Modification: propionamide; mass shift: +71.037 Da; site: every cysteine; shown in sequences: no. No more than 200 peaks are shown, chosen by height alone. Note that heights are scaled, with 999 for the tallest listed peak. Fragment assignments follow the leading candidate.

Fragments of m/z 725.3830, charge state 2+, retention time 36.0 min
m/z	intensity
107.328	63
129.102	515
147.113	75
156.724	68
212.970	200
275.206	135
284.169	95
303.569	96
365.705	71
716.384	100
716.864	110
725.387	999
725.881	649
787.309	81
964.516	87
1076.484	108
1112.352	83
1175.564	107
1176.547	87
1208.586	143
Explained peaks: 147.113 is y1 +K, 275.206 is y2 +K, 964.516 is y8, 1208.586 is y10 +ED, 1076.484 is b9, 1175.564 is b10 +V, 129.102 is y1-18, 716.384 is parent-18^2, 716.864 is parent-17^2, 725.387 is parent^2
Peptide candidates:
1. KLEDEGEQFVKK, probability 0.90
Modifications: none
Chemical formula: C64H104N16O22
Calculated monoisotopic mass: 1448.7511 Da
Mass error: +0.2 ppm
Explained intensity: 61%
Bonds covered: 5 of 11
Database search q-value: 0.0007
Organism: Bos taurus
Precursor neutral mass: 1448.751 Da
Order taken from the database: K1-L2, E3-D4, E5-F9

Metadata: Sampled organism(s): Bos taurus. Recorded for this sample: strain: German Holstein; material: kidney cortex and medulla; medium: total mixed ration, 15% crude protein. Proteins were subjected to digestion with trypsin. Source instrument: Q Exactive HF.